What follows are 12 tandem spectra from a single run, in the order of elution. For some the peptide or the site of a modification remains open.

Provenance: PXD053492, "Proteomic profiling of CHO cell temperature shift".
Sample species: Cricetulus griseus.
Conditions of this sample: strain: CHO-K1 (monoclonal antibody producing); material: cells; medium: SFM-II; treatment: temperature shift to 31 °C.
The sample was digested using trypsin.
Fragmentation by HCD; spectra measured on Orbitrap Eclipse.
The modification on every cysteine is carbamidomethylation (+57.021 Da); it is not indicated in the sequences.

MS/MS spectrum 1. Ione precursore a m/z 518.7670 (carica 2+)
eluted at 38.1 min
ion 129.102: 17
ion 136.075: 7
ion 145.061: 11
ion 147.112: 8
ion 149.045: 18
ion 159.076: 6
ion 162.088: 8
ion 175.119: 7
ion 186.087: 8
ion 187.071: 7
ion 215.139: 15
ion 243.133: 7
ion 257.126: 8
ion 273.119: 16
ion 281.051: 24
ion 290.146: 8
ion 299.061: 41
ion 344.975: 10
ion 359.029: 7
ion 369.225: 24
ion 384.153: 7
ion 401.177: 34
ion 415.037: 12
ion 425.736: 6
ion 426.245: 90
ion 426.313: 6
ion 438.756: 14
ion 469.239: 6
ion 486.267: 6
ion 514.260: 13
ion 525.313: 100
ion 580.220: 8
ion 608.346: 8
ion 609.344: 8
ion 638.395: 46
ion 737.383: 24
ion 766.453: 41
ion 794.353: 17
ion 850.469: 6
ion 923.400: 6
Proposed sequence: ADIEDFKAK (moderate)
Fragment ions:
y1 147.112
y5 608.346
y6 737.383
y7 850.469
y7(2+) 425.736
b2 187.071
y1-H2O 129.102
a2 159.076

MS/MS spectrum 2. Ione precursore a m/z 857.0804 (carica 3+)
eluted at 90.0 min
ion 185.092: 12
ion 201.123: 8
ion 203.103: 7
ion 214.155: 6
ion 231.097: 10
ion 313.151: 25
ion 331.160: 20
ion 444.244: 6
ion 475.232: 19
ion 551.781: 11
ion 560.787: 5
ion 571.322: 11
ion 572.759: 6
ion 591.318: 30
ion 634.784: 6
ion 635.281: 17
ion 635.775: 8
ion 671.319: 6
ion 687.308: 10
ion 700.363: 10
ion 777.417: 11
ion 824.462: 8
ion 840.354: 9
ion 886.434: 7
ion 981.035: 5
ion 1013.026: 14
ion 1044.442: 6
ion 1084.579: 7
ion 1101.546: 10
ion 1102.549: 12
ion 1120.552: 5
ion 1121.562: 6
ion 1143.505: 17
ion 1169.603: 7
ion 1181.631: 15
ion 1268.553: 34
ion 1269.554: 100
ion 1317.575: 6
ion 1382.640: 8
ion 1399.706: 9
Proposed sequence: SPGPEQILNTTLSSPSSNAPDPCAK with an M+1 precursor (weak)
Fragment ions:
y4 475.232
y6 687.308
y11 1143.505
y13 1317.575
b2 185.092
y2-NH3 201.123
b11-H2O 1120.552
b11-H2O+i 1121.562

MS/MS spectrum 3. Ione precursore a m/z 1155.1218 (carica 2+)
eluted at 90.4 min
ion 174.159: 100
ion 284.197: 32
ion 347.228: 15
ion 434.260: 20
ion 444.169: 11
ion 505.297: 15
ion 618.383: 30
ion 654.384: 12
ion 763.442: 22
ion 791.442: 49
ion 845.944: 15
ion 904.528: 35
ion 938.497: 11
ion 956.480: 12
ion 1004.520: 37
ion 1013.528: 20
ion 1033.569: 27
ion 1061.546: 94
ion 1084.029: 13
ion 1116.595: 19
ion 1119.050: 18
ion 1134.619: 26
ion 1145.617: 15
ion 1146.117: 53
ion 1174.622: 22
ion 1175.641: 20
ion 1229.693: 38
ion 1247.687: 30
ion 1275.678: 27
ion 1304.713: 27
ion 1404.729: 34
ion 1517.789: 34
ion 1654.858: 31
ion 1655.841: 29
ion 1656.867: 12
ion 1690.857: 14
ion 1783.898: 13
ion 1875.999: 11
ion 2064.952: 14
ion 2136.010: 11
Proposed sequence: LAVLQEHLETLGPSSDLASTVK with an M+1 precursor (very strong)
Fragment ions:
y3 347.228
y4 434.260
y5 505.297
y6 618.383
y10 1004.520
y11 1061.546
y12 1174.622
y13 1275.678
y14 1404.729
y15 1517.789
y16 1654.858
y17 1783.898
y18(2+) 956.480
b3 284.197
b6 654.384
b7 791.442
b8 904.528
b9 1033.569
b10 1134.619
b11 1247.687
b12 1304.713
b16 1690.857
b16(2+) 845.944
b10-H2O 1116.595
b11-H2O 1229.693
a7 763.442
precursor-H2O(2+) 1145.617
precursor-NH3(2+) 1146.117

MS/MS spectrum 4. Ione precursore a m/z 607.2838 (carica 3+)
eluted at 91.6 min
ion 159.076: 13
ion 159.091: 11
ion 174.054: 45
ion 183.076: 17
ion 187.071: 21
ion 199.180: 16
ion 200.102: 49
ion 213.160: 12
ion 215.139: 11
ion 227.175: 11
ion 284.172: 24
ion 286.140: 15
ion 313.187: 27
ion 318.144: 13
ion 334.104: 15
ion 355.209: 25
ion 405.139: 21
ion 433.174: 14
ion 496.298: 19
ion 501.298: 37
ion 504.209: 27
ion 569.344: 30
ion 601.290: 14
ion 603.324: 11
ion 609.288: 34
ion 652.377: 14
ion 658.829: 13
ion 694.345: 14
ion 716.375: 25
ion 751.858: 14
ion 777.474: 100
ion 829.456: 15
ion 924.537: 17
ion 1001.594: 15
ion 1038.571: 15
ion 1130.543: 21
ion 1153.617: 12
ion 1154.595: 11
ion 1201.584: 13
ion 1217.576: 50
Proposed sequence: VW(+31.99)DAVSGDELM(+15.99)TLAHK (strong)
Fragment ions:
y2 284.172
y3 355.209
y5 569.344
y6 716.375
y7 829.456
y10 1130.543
y11 1217.576
y11(2+) 609.288
y12(2+) 658.829
y13(2+) 694.345
y14(2+) 751.858
b2 318.144
b3 433.174
b4 504.209
y6-CH4SO 652.377
precursor-H2O(3+) 601.290
internal-DAV 286.140
internal-W(+31.99)DA 405.139
immonium W 159.091

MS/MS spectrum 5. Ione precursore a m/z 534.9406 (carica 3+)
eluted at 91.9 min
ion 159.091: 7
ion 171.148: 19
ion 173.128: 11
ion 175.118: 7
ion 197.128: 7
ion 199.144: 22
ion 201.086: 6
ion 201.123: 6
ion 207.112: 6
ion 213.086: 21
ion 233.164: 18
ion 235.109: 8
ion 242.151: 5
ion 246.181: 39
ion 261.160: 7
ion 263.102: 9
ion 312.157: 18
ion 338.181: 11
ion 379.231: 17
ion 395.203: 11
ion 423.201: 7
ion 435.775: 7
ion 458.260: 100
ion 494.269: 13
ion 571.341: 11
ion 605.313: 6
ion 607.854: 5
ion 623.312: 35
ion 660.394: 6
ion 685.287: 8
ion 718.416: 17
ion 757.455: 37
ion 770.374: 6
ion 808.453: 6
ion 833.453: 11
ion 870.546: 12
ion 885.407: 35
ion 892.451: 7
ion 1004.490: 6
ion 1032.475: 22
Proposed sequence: TVHGVEFDFIPDVK (very strong)
Fragment ions:
y2 246.181
y4 458.260
y5 571.341
y6 718.416
y7 833.453
b2 201.123
b3 338.181
b4 395.203
b5 494.269
b6 623.312
b6(2+) 312.157
b7 770.374
b8 885.407
b9 1032.475
b6-H2O 605.313
a2 173.128
internal-PD 213.086
internal-FI-CO 233.164
internal-FD-CO 235.109
internal-FI 261.160
internal-FD 263.102
internal-HGVE 423.201

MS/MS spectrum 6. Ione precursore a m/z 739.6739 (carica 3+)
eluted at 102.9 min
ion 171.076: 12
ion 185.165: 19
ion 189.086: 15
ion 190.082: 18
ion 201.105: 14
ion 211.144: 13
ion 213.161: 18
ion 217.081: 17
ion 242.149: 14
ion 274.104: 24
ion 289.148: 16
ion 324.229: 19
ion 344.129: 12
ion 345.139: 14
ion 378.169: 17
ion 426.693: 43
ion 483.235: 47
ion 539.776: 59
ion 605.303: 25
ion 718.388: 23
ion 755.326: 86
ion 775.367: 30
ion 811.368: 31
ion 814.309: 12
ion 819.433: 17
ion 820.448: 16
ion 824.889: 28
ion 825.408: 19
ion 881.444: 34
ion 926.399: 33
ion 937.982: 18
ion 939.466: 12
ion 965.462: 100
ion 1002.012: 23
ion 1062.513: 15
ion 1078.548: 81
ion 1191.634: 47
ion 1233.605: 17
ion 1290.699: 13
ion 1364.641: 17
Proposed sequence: DCTEHAVLPMDGATLAEVMR with an M+1 precursor (strong)
Fragment ions:
y5 605.303
y6 718.388
y7 819.433
y10 1062.513
b8 926.399

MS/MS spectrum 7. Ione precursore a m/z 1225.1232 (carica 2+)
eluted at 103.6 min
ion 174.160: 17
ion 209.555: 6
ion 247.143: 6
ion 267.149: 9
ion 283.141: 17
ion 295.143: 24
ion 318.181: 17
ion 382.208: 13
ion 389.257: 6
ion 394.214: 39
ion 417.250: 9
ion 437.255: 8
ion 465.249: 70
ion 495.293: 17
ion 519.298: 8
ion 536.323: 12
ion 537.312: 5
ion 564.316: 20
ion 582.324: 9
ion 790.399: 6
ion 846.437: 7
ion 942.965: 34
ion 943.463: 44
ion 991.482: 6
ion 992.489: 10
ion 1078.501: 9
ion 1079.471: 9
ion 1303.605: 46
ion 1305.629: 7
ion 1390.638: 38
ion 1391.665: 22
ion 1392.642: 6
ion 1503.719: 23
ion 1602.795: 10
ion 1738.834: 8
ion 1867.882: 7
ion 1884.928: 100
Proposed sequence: FFVAVPGQVISPQSGSGGADLTADK with an M+1 precursor (strong)
Fragment ions:
y8 790.399
y12 1078.501
y14 1303.605
y15 1390.638
y16 1503.719
y17 1602.795
y20 1884.928
y20(2+) 942.965
y21(2+) 992.489
b2 295.143
b3 394.214
b4 465.249
b5 564.316
b8 846.437
y20-NH3 1867.882
a2 267.149
a4 437.255
a5 536.323
internal-FV 247.143
internal-PGQ 283.141
internal-FVA 318.181
internal-VPGQ 382.208
internal-FVAV 417.250
internal-PGQVI 495.293
internal-PGQVIS 582.324
y20(2+)+i 943.463

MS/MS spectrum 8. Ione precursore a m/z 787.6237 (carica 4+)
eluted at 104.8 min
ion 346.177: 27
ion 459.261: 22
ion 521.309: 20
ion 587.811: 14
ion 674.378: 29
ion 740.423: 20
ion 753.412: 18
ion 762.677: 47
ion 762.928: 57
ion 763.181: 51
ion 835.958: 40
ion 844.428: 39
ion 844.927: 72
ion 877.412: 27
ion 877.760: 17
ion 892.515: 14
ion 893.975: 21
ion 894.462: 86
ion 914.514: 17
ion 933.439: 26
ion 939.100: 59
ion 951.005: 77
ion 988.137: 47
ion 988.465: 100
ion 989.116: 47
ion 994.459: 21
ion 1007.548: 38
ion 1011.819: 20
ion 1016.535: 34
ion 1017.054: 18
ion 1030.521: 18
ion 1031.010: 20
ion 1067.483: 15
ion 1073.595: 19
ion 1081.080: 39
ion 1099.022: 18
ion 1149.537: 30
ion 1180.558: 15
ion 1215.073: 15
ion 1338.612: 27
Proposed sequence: LAFGESLMTHAMTFTAVSEKDDQDGAFVK with an M+1 precursor (strong)
Fragment ions:
y5 521.309
y9 994.459
y12 1338.612
y20(2+) 1099.022
y21(2+) 1149.537
y22(2+) 1215.073
y26(3+) 939.100
y27(3+) 988.137
y28(3+) 1011.819
y27(3+)+i 988.465

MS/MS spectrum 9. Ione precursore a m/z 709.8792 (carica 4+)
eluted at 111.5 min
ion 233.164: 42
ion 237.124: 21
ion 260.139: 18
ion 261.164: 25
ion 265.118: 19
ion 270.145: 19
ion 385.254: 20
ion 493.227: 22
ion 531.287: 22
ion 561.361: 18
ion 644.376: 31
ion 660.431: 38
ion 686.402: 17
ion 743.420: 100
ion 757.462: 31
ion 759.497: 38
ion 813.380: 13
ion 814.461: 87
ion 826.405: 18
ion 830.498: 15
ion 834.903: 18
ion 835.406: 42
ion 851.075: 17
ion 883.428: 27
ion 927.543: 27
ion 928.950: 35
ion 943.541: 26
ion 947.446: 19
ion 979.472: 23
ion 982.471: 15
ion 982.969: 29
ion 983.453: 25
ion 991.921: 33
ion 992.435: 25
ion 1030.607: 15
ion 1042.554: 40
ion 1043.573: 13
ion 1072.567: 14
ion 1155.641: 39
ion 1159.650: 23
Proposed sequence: LFLNEDDKPHN(+0.98)PMVNAGAIVVTSLIK (weak) / LFLNEDDKPHNPMVN(+0.98)AGAIVVTSLIK (very weak) / LFLN(+0.98)EDDKPHNPMVNAGAIVVTSLIK (very weak)
Fragment ions for the first candidate:
y5 561.361
y6 660.431
y7 759.497
y16(2+) 814.461
b2 261.164
b14(2+) 826.405
b15(2+) 883.428
b17(2+) 947.446
b18(2+) 982.969
a2 233.164

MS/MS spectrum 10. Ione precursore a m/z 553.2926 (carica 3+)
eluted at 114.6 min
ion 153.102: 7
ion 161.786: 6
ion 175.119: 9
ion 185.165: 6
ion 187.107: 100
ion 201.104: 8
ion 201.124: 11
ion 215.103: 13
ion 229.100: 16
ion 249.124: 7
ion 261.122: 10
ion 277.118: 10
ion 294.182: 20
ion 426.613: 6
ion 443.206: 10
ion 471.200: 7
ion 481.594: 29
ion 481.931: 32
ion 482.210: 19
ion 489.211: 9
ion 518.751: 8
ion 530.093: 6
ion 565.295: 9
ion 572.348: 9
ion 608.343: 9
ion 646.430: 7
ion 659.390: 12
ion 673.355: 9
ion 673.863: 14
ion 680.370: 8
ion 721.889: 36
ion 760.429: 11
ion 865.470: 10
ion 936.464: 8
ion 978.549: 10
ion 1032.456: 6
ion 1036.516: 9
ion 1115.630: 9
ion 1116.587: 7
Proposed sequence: DVPMVHLDEITLFK with an M+1 precursor (very strong)
Fragment ions:
y2 294.182
y7 865.470
y8 978.549
y9 1115.630
y11(2+) 673.355
y12(2+) 721.889
y12(3+) 481.594
b2 215.103
b9(2+) 518.751
a2 187.107
internal-PM-CO 201.104
internal-PM 229.100
y12(3+)+i 481.931
y11(2+)+i 673.863

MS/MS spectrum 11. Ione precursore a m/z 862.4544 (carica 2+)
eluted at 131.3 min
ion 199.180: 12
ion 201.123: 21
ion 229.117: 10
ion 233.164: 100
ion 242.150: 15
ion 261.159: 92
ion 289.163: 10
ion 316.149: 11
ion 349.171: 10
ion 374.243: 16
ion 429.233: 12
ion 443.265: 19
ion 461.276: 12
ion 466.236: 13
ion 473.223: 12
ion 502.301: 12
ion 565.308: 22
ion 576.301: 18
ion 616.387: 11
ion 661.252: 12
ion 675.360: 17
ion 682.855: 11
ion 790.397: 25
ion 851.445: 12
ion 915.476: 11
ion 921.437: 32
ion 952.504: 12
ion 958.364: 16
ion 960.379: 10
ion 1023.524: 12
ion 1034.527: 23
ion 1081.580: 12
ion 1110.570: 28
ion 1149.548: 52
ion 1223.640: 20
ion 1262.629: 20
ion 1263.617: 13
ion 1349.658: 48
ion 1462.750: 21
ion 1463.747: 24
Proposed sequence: FIISIDLMDVNLDSK with an M+1 precursor (very strong)
Fragment ions:
y3 349.171
y5 576.301
y6 675.360
y7 790.397
y8 921.437
y9 1034.527
y10 1149.548
y11 1262.629
y12 1349.658
y13 1462.750
b2 261.159
b3 374.243
b4 461.276
b4-H2O 443.265
a2 233.164
internal-IS 201.123
internal-ID 229.117
internal-SID 316.149
internal-ISID 429.233
y13+i 1463.747

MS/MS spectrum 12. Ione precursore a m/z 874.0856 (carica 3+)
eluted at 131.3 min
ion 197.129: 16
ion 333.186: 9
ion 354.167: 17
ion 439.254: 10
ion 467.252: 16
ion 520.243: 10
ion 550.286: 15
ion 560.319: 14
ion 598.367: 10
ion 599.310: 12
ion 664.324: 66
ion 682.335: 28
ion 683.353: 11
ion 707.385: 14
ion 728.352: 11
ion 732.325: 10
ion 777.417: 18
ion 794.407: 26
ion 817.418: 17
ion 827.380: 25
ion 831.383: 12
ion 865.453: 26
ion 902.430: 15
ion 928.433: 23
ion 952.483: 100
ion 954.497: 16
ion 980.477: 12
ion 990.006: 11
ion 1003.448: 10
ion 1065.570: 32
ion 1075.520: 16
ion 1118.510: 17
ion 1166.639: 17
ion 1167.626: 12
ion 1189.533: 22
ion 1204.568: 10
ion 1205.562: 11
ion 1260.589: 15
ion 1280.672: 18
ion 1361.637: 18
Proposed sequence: YAVGEPTVPSTLAEEFTYNPFMR with an M+1 precursor (strong)
Fragment ions:
y4 550.286
y5 664.324
y6 827.380
y7 928.433
y8 1075.520
y9 1204.568
b5 520.243
b8 817.418
internal-PSTLAE 599.310
y9+i 1205.562